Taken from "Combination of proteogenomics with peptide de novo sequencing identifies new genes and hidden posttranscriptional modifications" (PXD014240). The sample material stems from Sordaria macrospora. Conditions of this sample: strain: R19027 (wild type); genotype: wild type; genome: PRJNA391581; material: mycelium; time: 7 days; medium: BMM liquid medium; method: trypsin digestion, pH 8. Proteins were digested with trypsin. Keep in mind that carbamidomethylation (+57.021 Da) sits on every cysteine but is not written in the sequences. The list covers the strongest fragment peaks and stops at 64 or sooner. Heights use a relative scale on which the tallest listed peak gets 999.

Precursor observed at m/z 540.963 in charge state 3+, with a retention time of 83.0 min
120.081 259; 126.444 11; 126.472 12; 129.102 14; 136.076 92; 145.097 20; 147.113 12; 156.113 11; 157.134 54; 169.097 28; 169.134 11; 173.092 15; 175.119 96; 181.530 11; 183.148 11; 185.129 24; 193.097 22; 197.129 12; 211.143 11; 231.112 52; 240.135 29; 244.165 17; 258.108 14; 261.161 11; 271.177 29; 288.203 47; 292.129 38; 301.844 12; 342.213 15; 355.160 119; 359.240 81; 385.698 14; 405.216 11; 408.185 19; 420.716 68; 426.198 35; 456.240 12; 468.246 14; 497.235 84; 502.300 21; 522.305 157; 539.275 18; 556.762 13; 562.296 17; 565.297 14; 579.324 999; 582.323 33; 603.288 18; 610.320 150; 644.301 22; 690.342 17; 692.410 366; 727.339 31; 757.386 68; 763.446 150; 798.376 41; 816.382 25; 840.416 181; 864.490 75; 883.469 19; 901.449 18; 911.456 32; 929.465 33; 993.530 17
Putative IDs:
1. LPAADAAFTALGYAIR	confident
Molecular formula: C75H117N19O21
Calculated monoisotopic mass: 1619.8671 Da
Matched intensity: 86%
Bond coverage: 12 of 15
Protein match: asparaginase (SMACR_02617, A0A8S9A706)
Protein's organism: Sordaria macrospora
Neutral mass: 1619.867 Da
Annotation:
120.081  Imm-F
136.076  Imm-Y
145.097  internal TA-CO
157.134  internal AL-CO
169.097  internal PA
173.092  internal TA
175.119  y1
183.148  a2
185.129  internal AL
211.143  b2
240.135  internal PAA
258.108  internal AAD
271.177  y2-NH3
288.203  y2
292.129  internal GYA
342.213  y3-NH3
355.160  internal PAAD
359.240  y3
405.216  internal ALGY
426.198  internal PAADA
468.246  b5
497.235  internal PAADAA
522.305  y4
539.275  b6
562.296  y5-NH3
579.324  y5
582.323  a7
610.320  b7
692.410  y6
757.386  b8
763.446  y7
840.416  b9-H2O
864.490  y8
911.456  b10-H2O
929.465  b10